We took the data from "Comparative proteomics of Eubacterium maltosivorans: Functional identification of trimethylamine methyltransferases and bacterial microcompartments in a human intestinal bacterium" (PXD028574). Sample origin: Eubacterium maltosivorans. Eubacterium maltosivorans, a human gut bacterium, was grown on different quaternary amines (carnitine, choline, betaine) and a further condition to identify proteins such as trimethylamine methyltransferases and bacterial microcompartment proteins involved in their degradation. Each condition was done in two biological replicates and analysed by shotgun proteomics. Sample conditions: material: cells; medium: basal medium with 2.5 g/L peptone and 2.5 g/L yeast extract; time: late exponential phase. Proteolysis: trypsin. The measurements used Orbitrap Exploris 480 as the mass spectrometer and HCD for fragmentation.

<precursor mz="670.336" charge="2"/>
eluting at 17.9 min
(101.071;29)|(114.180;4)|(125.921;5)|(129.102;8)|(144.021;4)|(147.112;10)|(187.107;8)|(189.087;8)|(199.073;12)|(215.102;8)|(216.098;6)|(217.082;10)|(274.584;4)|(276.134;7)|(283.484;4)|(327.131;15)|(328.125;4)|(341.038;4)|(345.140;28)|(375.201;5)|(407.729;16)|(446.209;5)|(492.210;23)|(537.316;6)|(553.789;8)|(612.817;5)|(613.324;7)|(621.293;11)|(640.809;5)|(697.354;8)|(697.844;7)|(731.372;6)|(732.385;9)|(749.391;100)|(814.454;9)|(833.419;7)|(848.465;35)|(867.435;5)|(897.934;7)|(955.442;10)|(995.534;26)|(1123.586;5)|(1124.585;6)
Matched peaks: 101.071 immonium Q, 129.102 y1-18, 147.112 y1, 189.087 a2, 199.073 b2-18, 217.082 b2, 276.134 int QF, 327.131 b3-18, 345.140 b3, 375.201 y6^2+, 492.210 b4, 537.316 y4, 553.789 y9-17^2+, 612.817 y10^2+, 613.324 y10^2+ isotope, 731.372 y6-18, 749.391 y6, 848.465 y7, 995.534 y8, 1123.586 y9, 1124.585 y9 isotope
Leading candidate: DTQFVPDRFSK (high, 99%)
Theoretical neutral mass: 1338.6568 Da
Source protein: Valine--tRNA ligase (valS, A0A4P9C404)
Protein positions: 381-391
Precursor neutral mass: 1338.657 Da
Residues whose order the peaks leave open: P6-D7, R8-S10